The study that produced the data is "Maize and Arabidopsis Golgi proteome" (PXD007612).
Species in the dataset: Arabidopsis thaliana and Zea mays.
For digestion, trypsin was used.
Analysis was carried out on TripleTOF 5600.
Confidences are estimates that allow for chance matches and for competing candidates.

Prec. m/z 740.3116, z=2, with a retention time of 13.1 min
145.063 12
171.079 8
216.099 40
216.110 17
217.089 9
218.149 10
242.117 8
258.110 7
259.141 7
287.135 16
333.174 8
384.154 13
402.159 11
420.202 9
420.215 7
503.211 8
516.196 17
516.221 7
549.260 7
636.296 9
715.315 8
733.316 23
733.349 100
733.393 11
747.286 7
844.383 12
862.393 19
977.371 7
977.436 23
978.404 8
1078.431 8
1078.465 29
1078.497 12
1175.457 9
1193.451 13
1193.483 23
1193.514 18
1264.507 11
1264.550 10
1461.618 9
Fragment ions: y2 +AK = 218.149; y3 +D = 333.174; y4 +S = 420.215; y5 +E = 549.260; y6 +S = 636.296; y7 +P = 733.349; y8 +E = 862.393; y9 +D = 977.436; y10 +T = 1078.465; y11 +D = 1193.483; y12 +A = 1264.507; b2 +SG = 145.063; b3 +A = 216.099; b4 +A = 287.135; b5 +D = 402.159; b6 +T = 503.211; b8 +DE = 747.286; y7-H2O = 715.315; y8-H2O = 844.383; y11-H2O = 1175.457; b5-H2O = 384.154; a4 = 259.141; int AAD = 258.110; int PSESD = 516.196
Candidate sequences:
1) SGAADTDEPSESDAK	secure
Modified residues: none; Formula: C57H90N16O30; Calculated monoisotopic mass: 1478.6009 Da; Matched intensity: 70%; Stretches of unproven order: S1-G2, A14-K15